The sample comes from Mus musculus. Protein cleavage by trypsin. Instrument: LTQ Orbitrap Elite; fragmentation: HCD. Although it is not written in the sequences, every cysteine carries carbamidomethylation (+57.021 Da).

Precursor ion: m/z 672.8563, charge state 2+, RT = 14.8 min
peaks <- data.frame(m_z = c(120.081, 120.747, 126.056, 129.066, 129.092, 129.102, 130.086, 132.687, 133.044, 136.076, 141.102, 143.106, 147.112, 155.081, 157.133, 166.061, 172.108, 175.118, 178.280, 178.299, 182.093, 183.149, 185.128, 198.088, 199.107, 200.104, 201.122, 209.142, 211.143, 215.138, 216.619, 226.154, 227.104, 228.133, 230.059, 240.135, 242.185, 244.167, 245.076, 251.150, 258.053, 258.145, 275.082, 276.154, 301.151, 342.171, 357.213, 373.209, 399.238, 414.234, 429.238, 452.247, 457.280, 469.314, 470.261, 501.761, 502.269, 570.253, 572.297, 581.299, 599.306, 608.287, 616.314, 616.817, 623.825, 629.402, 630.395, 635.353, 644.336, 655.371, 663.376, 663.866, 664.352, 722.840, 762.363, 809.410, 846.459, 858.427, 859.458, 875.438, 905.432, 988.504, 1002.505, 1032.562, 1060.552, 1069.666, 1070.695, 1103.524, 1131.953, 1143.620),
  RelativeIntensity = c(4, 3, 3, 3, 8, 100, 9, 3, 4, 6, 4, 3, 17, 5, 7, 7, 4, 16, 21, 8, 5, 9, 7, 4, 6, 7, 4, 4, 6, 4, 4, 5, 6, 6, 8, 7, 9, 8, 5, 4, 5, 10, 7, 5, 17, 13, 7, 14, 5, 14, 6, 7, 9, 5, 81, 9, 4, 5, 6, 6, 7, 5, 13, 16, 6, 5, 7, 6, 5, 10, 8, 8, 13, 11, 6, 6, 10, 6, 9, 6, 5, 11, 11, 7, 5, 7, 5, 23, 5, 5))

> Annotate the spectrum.
m/z 129.10: y1-H2O
m/z 470.26: y4
m/z 1103.52: y9
m/z 147.11: y1
m/z 616.82: y10++ M+1
m/z 373.21: y3
m/z 616.31: y10++
m/z 664.35: precursor-NH3++
m/z 988.50: y8
m/z 258.15: y2-H2O
m/z 242.19: b2
m/z 130.09: y1-NH3
m/z 859.46: y7
m/z 452.25: y4-H2O
m/z 357.21: b3
m/z 599.31: y5
m/z 858.43: b7-NH3
m/z 875.44: b7
m/z 581.30: y5-H2O
m/z 276.15: y2
m/z 120.08: F immonium

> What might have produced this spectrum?
IKDEFLEPPEK
Match confidence: 99%

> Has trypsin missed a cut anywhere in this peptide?
Missed sites: 1, after K2.

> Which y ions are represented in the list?
y1, y2, y3, y4, y5, y7, y8, y9 and y10.